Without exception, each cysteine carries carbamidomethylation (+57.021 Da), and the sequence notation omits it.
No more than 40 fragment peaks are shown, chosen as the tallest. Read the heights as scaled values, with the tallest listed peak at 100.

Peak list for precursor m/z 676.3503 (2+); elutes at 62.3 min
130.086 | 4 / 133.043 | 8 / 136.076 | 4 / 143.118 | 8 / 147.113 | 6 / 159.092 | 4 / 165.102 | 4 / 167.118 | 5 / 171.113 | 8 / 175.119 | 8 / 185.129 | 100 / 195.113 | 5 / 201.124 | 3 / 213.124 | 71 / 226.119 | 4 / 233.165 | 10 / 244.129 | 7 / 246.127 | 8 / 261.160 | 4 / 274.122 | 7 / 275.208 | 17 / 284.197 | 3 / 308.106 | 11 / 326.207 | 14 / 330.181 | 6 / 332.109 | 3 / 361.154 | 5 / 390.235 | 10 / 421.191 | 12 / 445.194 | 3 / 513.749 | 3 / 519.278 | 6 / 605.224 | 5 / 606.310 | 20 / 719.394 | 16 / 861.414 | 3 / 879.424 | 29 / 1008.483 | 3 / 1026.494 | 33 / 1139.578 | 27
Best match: [+42.0106]-AVLFCLSEDKK, 99%
Formula: C60H98N14O19S | Theoretical neutral mass: 1350.6853 Da | Mass error: +0.5 ppm | Intensity explained: 88% | Precursor neutral mass: 1350.686 Da | Residues whose order the peaks leave open: A1-V2
Matched peaks:
* 185.129 = a_2
* 213.124 = b_2
* 1026.494 = y_8
* 879.424 = y_7
* 1139.578 = y_9
* 606.310 = y_5
* 275.208 = y_2
* 719.394 = y_6
* 326.207 = b_3
* 421.191 = internal LFC
* 308.106 = internal FC
* 233.165 = internal LF-CO
* 390.235 = y_3
* 246.127 = internal CL-CO
* 133.043 = C(cam) immonium
* 274.122 = internal CL
* 244.129 = internal DK
* 147.113 = y_1
* 519.278 = y_4
* 195.113 = b_2-H2O
* 361.154 = internal CLS
* 130.086 = y_1-NH3
* 261.160 = internal LF
* 1008.483 = y_8-H2O
* 445.194 = internal LSED
* 861.414 = y_7-H2O
* 332.109 = internal SED
* 201.124 = internal LS
* 513.749 = y_8²⁺

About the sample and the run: The sample was sourced from Homo sapiens. Proteins were cut into peptides with trypsin. Fragmentation was done with HCD.